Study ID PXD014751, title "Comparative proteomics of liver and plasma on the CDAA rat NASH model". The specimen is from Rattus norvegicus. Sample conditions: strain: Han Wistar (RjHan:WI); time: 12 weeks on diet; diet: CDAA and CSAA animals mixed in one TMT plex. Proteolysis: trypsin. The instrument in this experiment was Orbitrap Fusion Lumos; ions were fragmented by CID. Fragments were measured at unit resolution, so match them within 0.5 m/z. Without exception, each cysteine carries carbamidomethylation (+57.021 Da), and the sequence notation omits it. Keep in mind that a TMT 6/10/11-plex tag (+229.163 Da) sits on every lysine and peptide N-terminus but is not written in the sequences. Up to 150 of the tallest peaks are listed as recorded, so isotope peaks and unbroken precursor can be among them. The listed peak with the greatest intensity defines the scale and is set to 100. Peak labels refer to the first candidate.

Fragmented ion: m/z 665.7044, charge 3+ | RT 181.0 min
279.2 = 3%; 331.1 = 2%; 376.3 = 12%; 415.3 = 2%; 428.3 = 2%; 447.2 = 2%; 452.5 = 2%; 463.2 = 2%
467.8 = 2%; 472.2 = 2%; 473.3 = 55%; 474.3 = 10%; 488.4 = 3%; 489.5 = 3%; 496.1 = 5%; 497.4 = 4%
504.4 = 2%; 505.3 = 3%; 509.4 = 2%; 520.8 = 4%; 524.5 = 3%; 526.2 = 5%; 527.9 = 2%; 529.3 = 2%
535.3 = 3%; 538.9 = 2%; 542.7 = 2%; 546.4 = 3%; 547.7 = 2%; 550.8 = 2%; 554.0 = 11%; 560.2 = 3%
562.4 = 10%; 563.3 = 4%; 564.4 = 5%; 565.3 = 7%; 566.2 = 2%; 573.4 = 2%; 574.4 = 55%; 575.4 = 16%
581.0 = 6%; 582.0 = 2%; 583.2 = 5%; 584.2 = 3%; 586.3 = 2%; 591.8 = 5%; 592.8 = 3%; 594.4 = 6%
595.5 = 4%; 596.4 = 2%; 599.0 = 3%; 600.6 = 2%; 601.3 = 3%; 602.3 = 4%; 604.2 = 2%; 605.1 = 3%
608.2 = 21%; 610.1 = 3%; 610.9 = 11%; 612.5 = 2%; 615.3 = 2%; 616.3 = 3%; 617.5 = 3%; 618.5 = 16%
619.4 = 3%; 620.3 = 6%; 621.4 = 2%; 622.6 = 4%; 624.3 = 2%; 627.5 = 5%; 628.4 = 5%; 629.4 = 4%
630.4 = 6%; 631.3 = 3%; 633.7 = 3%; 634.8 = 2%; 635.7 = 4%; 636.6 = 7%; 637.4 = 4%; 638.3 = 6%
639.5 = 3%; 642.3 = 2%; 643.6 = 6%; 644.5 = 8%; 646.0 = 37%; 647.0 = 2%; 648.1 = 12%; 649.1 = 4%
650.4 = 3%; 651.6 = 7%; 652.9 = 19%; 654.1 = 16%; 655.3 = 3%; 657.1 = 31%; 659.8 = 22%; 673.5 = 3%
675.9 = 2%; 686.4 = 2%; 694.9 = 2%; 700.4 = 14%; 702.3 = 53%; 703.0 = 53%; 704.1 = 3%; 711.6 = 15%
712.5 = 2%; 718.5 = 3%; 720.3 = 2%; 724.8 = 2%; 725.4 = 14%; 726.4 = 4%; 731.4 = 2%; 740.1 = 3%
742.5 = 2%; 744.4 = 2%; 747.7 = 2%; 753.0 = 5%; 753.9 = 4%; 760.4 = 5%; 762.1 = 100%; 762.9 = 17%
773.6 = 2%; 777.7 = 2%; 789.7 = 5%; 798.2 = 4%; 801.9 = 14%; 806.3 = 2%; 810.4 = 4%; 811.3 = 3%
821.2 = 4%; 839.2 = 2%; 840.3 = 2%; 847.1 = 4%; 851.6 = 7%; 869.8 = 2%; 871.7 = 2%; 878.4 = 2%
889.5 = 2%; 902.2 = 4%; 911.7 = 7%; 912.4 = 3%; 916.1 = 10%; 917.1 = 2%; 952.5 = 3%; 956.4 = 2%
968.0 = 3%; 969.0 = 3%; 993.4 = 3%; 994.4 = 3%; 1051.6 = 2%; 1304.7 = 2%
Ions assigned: y1 = 376.3 | y2 = 473.3 | y3 = 574.4 | y4 = 673.5 | y5 = 760.4 | y6 = 889.5 | b2 = 428.3 | b5 = 731.4 | b6 = 878.4 | b7 = 993.4 | b8(2+) = 554.0 | b9(2+) = 618.5 | b11(2+) = 711.6 | b12(2+) = 762.1 | b10-H2O(2+) = 652.9 | b11-H2O(2+) = 702.3 | precursor-H2O(3+) = 659.8 | y2 iso1 = 474.3 | y3 iso1 = 575.4
Best match: VVSESFDLESVTPK
ID confidence: 0.90
Molecular formula: C84[13C]8H149N17[15N]2O29
Monoisotopic mass: 1994.0978 Da
Mass error: -3.2 ppm
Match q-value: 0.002
Source protein: Dedicator of cytokinesis 2 (Dock2, A0A8I5ZRT6)
Location: 1661-1674
Precursor neutral mass: 1994.091 Da
Stretches of unproven order: V1-V2, S3-S5